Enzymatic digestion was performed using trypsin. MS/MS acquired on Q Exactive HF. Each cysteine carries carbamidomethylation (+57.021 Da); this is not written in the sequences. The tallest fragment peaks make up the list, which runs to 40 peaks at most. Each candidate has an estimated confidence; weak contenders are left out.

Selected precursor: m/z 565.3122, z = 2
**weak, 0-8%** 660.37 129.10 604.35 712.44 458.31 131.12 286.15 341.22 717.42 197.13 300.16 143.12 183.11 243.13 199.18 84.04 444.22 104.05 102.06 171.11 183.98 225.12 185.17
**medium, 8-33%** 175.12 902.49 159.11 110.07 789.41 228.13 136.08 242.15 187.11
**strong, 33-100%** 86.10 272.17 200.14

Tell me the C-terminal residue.
It is arginine (R).

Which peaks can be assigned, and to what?
84.04: immonium E-H2O
86.10: immonium L/I
102.06: immonium E
143.12: internal-AV-CO
171.11: internal-AV
175.12: y1
200.14: a2
225.12: internal-LE-H2O
228.13: b2
243.13: internal-LE
341.22: b3
458.31: y4
660.37: y6
789.41: y7
902.49: y8

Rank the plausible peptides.
NLLESDAVLR 99%

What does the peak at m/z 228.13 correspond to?
The annotation at m/z 228.13 is b2, which stands for the first 2 residues (NL), charge 1+.

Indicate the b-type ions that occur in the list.
b2 and b3.